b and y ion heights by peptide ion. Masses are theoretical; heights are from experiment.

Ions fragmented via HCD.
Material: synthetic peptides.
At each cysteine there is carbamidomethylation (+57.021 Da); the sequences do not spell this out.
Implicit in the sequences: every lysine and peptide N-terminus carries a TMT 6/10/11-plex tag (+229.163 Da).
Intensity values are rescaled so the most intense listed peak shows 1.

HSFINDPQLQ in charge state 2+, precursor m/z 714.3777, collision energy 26
```text
714.414	1.00 <b4>
943.484	0.48 <b6>
584.801	0.29 <b8(2+)>
1168.595	0.15 <b8>
472.245	0.13 <b6(2+)>
485.272	0.10 <y4>
260.160	0.09 <y2>
828.457	0.09 <b5>
520.772	0.08 <b7(2+)>
641.343	0.08 <b9(2+)>
147.076	0.06 <y1>
1281.679	0.05 <b9>
601.330	0.04 <b3>
367.229	0.02 <b1>
1040.536	0.02 <b7>
454.261	0.01 <b2>
600.299	0.01 <y5>
```

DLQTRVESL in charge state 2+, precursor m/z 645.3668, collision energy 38
```text
586.340	1.00 <b3>
345.197	0.96 <b1>
536.303	0.85 <b7(2+)>
945.536	0.85 <y8>
422.248	0.68 <b5(2+)>
458.281	0.45 <b2>
219.134	0.41 <y2>
579.819	0.38 <b8(2+)>
832.452	0.34 <y7>
687.387	0.26 <b4>
704.394	0.26 <y6>
132.102	0.21 <y1>
471.782	0.10 <b6(2+)>
603.346	0.08 <y5>
348.177	0.04 <y3>
447.245	0.02 <y4>
```

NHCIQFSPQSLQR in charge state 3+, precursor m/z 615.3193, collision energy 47
```text
481.272	1.00 <b2>
344.213	0.89 <b1>
175.119	0.51 <y1>
321.155	0.41 <b3(2+)>
641.303	0.33 <b3>
241.140	0.26 <b2(2+)>
728.405	0.25 <y6>
503.294	0.14 <y4>
815.437	0.10 <y7>
962.505	0.10 <y8>
631.352	0.09 <y5>
754.387	0.08 <b4>
303.178	0.07 <y2>
377.697	0.05 <b4(2+)>
408.222	0.05 <y7(2+)>
1090.564	0.04 <y9>
416.262	0.03 <y3>
441.726	0.03 <b5(2+)>
```

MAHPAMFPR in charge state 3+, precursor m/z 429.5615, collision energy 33
```text
432.248	1.00 <b2>
621.318	0.67 <y5>
550.281	0.62 <y4>
569.307	0.50 <b3>
361.211	0.36 <b1>
718.370	0.31 <y6>
359.689	0.25 <y6(2+)>
272.172	0.14 <y2>
285.157	0.14 <b3(2+)>
419.240	0.14 <y3>
369.202	0.11 <b5(2+)>
175.119	0.09 <y1>
333.683	0.03 <b4(2+)>
434.722	0.03 <b6(2+)>
```

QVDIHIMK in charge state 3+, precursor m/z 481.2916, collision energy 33
```text
572.324	1.00 <b3>
507.316	0.94 <y2>
620.400	0.70 <y3>
685.408	0.61 <b4>
411.737	0.52 <b5(2+)>
379.233	0.31 <y4(2+)>
376.276	0.24 <y1>
435.775	0.20 <y5(2+)>
468.279	0.07 <b6(2+)>
358.229	0.06 <b1>
822.467	0.06 <b5>
457.297	0.05 <b2>
757.459	0.04 <y4>
542.823	0.02 <y7(2+)>
533.799	0.01 <b7(2+)>
```

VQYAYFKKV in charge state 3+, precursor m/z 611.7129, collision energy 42
```text
329.239	1.00 <b1>
457.297	0.42 <b2>
475.344	0.27 <y2>
691.398	0.26 <b4>
620.361	0.22 <b3>
854.461	0.21 <b5>
752.950	0.20 <y8(2+)>
607.389	0.13 <y6(2+)>
688.921	0.11 <y7(2+)>
490.339	0.07 <y4(2+)>
571.871	0.07 <y5(2+)>
979.670	0.06 <y4>
1142.734	0.06 <y5>
679.897	0.05 <b7(2+)>
832.602	0.05 <y3>
1001.529	0.05 <b6>
1213.771	0.04 <y6>
416.805	0.03 <y3(2+)>
```

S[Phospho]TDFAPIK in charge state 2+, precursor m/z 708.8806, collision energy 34
```text
586.413	1.00 <y3>
376.276	0.85 <y1>
804.518	0.31 <y5>
657.450	0.24 <y4>
613.243	0.18 <b3>
831.349	0.13 <b5>
397.169	0.12 <b1>
489.360	0.09 <y2>
1020.593	0.09 <y7>
760.312	0.08 <b4>
919.545	0.06 <y6>
```

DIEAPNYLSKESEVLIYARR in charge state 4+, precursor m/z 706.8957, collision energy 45
```text
587.324	1.00 <b3>
658.361	0.78 <b4>
175.119	0.75 <y1>
345.197	0.64 <b1>
458.281	0.36 <b2>
869.457	0.22 <b6>
565.320	0.07 <y4>
678.405	0.05 <y5>
339.706	0.04 <y5(2+)>
402.257	0.04 <y3>
445.782	0.04 <y7(2+)>
903.488	0.04 <b12(2+)>
1032.520	0.04 <b7>
283.164	0.03 <y4(2+)>
396.248	0.03 <y6(2+)>
791.489	0.03 <y6>
553.819	0.02 <y9(2+)>
755.414	0.02 <b5>
840.486	0.02 <y12(2+)>
968.009	0.02 <b13(2+)>
331.220	0.01 <y2>
1017.543	0.01 <b14(2+)>
1106.632	0.01 <y9>
```

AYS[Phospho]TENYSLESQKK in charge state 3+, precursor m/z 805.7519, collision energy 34
```text
376.276	1.00 <y1>
301.207	0.93 <b1>
474.816	0.65 <y4(2+)>
464.271	0.42 <b2>
948.624	0.37 <y4>
639.395	0.29 <y7(2+)>
1077.667	0.28 <y5>
539.337	0.24 <y5(2+)>
777.948	0.23 <y9(2+)>
720.927	0.20 <y8(2+)>
733.534	0.20 <y2>
595.879	0.18 <y6(2+)>
892.993	0.18 <y11(2+)>
431.300	0.17 <y3(2+)>
1277.783	0.17 <y7>
861.592	0.09 <y3>
1190.751	0.09 <y6>
367.270	0.08 <y2(2+)>
842.470	0.08 <y10(2+)>
975.402	0.07 <b6>
1440.846	0.06 <y8>
```

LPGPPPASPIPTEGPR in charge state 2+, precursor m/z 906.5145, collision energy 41
```text
343.254	1.00 <b1>
329.193	0.72 <y3>
1121.595	0.49 <y11>
1469.775	0.48 <y15>
1218.648	0.40 <y12>
866.473	0.39 <y8>
656.336	0.35 <y6>
497.328	0.34 <b3>
609.828	0.24 <y12(2+)>
953.505	0.18 <y9>
175.119	0.15 <y1>
1024.542	0.13 <y10>
1315.700	0.12 <y13>
440.307	0.10 <b2>
1372.722	0.09 <y14>
272.172	0.06 <y2>
561.301	0.04 <y11(2+)>
594.381	0.04 <b4>
769.420	0.04 <y7>
946.556	0.04 <b8>
458.236	0.03 <y4>
559.283	0.03 <y5>
658.354	0.03 <y13(2+)>
477.256	0.02 <y9(2+)>
859.524	0.02 <b7>
```

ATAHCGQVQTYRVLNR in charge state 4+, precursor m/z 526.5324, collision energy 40
```text
473.292	1.00 <b3>
402.255	0.52 <b2>
667.370	0.37 <y11(2+)>
747.386	0.37 <y12(2+)>
175.119	0.32 <y1>
610.351	0.17 <b4>
305.679	0.14 <b4(2+)>
301.207	0.13 <b1>
478.234	0.11 <b7(2+)>
574.830	0.10 <y9(2+)>
501.314	0.09 <y4>
414.205	0.07 <b6(2+)>
525.296	0.07 <y8(2+)>
527.769	0.07 <b8(2+)>
638.860	0.07 <y10(2+)>
385.694	0.05 <b5(2+)>
289.162	0.04 <y2>
461.267	0.04 <y7(2+)>
544.279	0.04 <y13(3+)>
591.798	0.02 <b9(2+)>
815.915	0.02 <y13(2+)>
851.438	0.02 <b13(2+)>
410.743	0.01 <y6(2+)>
770.382	0.01 <b5>
827.403	0.01 <b6>
```